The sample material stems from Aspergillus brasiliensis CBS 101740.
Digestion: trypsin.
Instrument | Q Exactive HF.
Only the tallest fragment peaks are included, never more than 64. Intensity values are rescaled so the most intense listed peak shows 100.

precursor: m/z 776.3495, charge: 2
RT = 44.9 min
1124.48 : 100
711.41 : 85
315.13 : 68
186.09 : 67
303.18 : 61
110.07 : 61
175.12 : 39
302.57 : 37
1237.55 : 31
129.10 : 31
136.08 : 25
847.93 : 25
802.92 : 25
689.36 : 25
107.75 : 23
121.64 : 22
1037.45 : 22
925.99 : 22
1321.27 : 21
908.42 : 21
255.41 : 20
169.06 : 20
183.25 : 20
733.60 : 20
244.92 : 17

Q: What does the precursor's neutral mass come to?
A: It comes to 1550.684 Da, via (m/z − 1.00728) × 2.

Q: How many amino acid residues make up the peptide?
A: 13 residues in total.

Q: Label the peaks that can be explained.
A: 175.12 (y1) | 303.18 (y2) | 908.42 (y7) | 1037.45 (y8) | 1124.48 (y9) | 186.09 (b2) | 315.13 (b3) | 169.06 (b2-NH3)

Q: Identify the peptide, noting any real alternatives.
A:
- NAEISEEVDFDQR	near certain

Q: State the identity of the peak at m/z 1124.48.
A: m/z: 1124.48 | Ion: y9 | Description: the last 9 residues (SEEVDFDQR), charge 1+

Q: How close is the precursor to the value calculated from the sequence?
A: m/z (calc) = 776.3497; error = -0.3 ppm.